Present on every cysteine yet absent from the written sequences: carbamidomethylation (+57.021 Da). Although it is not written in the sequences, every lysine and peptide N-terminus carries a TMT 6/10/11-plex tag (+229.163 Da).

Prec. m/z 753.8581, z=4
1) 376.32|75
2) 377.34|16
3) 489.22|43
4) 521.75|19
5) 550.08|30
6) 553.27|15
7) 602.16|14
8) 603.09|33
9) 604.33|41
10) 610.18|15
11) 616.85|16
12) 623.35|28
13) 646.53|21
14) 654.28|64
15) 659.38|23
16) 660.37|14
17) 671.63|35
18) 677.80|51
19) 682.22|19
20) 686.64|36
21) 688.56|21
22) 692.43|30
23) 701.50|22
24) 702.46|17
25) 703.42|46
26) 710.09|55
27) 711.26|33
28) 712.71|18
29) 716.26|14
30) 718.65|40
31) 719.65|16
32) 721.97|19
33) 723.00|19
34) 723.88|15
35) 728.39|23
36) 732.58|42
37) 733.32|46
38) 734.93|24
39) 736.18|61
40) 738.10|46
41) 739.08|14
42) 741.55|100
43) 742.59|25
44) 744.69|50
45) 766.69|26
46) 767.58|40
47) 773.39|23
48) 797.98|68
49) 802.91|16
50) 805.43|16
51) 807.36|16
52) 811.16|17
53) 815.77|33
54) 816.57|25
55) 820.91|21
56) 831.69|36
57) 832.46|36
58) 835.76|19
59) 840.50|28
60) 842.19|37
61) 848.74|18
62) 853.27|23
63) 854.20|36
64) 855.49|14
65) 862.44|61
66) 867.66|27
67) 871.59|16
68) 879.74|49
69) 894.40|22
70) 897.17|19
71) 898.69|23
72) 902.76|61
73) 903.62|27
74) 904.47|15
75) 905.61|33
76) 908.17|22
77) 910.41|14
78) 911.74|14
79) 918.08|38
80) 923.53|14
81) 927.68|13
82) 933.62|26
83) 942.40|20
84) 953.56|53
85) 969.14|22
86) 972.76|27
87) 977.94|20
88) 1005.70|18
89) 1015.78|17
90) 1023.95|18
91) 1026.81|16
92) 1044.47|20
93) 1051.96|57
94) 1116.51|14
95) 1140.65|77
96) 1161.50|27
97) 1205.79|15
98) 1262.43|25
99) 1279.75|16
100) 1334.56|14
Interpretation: ATEDGEEDEEM[Oxidation]IESIENLEDLK (0.90)
Modifications: oxidation on M11
Elemental formula: C119[13C]8H204N26[15N]2O53S
Share of listed intensity explained: 26%
Organism: Homo sapiens
Order taken from the database: A1-G5, E7-D8, S14-L18
Ion assignments:
m/z 741.55: b11 2+
m/z 1140.65: b18 2+
m/z 376.32: y1
m/z 797.98: b12 2+
m/z 862.44: b13 2+
m/z 953.56: b15-H2O 2+
m/z 733.32: y4
m/z 703.42: b5
m/z 489.22: y2
m/z 604.33: y3
m/z 832.46: b6
m/z 766.69: y11 2+
m/z 1262.43: b20 2+
m/z 969.14: y14 2+
m/z 1026.81: b16 2+ or y15 2+
m/z 377.34: y1 isotope
m/z 1334.56: b10

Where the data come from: Sample source (organism): Homo sapiens. Proteins were cut into peptides with trypsin. The instrument was Orbitrap Fusion Lumos, and the fragmentation method was CID. Fragments were measured at unit resolution, so match them within 0.5 m/z.